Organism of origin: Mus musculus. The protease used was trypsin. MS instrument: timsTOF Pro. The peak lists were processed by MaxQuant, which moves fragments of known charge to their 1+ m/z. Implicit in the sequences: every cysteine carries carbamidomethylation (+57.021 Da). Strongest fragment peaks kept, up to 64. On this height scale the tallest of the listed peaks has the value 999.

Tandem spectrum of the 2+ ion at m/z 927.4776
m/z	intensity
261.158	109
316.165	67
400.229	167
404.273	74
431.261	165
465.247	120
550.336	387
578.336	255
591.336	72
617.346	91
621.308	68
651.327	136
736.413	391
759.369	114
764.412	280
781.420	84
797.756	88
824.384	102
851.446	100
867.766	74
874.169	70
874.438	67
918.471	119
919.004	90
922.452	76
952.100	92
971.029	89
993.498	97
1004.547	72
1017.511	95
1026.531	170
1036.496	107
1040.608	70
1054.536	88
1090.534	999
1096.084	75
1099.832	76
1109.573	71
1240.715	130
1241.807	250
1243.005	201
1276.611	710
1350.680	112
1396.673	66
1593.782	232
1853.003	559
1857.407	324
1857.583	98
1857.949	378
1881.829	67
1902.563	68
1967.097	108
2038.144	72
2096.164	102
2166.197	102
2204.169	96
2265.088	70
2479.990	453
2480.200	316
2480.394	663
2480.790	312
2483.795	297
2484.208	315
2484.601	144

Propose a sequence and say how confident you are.
FLFGIWPAVM[+15.9949]FEPQR
P(correct): 99%

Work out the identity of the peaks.
y3 = 400.229; y7 = 922.452; y9 = 1090.534; y10 = 1276.611; y13 = 1593.782; b2 = 261.158; b4 = 465.247; b5 = 578.336; b6 = 764.412; y9-CH4SO = 1026.531; a5 = 550.336; a6 = 736.413; p-H2O 2+ = 918.471; int LFGI = 431.261

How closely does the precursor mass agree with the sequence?
Since the calculated m/z is 927.4740, the error works out to +3.9 ppm.